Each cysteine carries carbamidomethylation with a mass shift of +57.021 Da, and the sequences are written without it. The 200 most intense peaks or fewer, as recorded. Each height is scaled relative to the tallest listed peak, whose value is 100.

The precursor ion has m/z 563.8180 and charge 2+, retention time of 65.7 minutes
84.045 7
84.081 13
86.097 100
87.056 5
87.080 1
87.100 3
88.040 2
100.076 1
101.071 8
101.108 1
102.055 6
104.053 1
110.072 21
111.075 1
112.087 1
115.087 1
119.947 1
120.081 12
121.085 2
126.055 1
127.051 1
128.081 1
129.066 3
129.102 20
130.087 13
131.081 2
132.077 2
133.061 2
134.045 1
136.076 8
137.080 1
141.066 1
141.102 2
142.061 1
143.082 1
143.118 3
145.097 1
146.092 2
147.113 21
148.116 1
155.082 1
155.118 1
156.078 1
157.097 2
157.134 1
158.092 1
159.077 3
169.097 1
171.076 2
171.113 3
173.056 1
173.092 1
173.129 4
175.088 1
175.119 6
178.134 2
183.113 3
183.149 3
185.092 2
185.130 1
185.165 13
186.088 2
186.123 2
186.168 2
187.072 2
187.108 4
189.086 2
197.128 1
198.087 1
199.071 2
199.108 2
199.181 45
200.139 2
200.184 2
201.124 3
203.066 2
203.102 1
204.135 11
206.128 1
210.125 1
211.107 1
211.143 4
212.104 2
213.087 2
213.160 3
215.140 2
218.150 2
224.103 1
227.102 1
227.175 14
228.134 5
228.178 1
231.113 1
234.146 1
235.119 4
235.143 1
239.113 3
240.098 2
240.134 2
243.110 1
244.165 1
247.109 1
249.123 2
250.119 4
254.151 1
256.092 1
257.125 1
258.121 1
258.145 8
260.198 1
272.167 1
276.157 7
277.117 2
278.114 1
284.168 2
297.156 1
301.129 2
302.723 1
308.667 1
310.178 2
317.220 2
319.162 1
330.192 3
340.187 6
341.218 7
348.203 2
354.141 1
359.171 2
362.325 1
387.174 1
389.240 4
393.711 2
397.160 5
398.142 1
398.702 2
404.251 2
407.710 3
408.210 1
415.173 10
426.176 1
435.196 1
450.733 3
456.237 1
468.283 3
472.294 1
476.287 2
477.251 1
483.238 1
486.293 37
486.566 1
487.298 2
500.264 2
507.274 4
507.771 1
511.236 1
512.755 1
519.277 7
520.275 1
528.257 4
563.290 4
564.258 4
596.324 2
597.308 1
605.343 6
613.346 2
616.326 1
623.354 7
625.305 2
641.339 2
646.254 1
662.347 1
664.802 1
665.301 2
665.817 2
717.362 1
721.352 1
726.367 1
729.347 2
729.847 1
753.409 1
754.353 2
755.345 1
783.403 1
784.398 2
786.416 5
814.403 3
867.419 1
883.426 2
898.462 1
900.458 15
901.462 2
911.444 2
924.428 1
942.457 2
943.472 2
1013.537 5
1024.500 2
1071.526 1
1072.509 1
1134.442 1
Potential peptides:
* LLNYHPLEK (confidence 99%)
Mass error: +2.8 ppm
Intensity explained: 61%
From protein: DNA-directed RNA polymerases I, II, and III subunit RPABC5 (rpb-10, Q9GR61)
Taxon: Caenorhabditis elegans
Precursor neutral mass: 1125.621 Da
Marked peaks:
| m/z | ion |
|---|---|
| 86.097 | immonium L/I |
| 199.181 | a2 |
| 486.293 | y4 |
| 147.113 | y1 |
| 110.072 | immonium H |
| 129.102 | y1-H2O |
| 900.458 | y7 |
| 227.175 | b2 |
| 84.081 | immonium K-NH3 |
| 130.087 | y1-NH3 |
| 415.173 | int NYH |
| 136.076 | immonium Y |
| 258.145 | y2-H2O |
| 341.218 | b3 |
| 623.354 | y5 |
| 276.157 | y2 |
| 84.045 | immonium E-H2O |
| 605.343 | y5-H2O |
| 340.187 | int PLE |
| 102.055 | immonium E |
| 228.134 | int LN |
| 786.416 | y6 |
| 87.056 | immonium N |
| 1013.537 | y8 |
| 507.274 | y8++ |
| 211.143 | int PL |
| 389.240 | y3 |
| 235.119 | int HP |
| 250.119 | int NY-CO |
| 528.257 | int LNYH |
| 87.100 | immonium L/I iso1 |
| 450.733 | y7++ |
| 183.149 | int PL-CO |
| 468.283 | y4-H2O |
| 301.129 | int YH |
| 487.298 | y4 iso1 |
| 883.426 | y7-NH3 |
| 393.711 | y6++ |
| 200.139 | int LN-CO |
| 641.339 | b5 |
| 200.184 | a2 iso1 |
| 901.462 | y7 iso1 |
| 613.346 | a5 |
| 348.203 | int HPL |
| 111.075 | immonium H iso1 |
| 101.108 | immonium K |
| 278.114 | int NY |
| 148.116 | y1 iso1 |
| 137.080 | immonium Y iso1 |
| 228.178 | b2 iso1 |

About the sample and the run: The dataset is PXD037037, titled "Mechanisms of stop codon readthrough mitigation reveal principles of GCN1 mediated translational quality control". Species listed for the study: Caenorhabditis elegans and Homo sapiens. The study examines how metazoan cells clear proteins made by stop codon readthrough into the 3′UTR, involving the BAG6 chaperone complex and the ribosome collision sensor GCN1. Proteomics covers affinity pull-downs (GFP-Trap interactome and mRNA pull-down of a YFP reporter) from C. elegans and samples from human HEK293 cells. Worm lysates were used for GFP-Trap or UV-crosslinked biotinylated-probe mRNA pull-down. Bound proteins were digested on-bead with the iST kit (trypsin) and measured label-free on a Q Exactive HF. The proteins underwent trypsin digestion. Acquisition: HCD on Q Exactive HF.